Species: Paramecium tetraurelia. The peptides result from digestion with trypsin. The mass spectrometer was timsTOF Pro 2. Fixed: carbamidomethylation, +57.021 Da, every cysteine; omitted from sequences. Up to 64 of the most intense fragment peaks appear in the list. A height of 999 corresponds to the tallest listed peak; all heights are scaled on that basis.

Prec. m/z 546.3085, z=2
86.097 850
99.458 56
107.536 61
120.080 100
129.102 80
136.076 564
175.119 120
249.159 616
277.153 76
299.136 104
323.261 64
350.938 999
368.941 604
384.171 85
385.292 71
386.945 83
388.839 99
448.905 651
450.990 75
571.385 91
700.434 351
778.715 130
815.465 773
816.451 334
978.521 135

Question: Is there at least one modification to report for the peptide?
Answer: The answer is no.

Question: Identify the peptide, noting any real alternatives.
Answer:
- LYDEAILVR - confident, 99%

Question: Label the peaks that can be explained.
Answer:
mz,ion
86.097,immonium L/I
815.465,y7
249.159,a2
136.076,immonium Y
700.434,y6
978.521,y8
175.119,y1
571.385,y5
277.153,b2

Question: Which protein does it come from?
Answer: Uncharacterized protein (GSPATT00037757001, A0CEV1), residues 138 to 146; it is shared, with other genes numbering 1.

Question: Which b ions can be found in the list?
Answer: b2.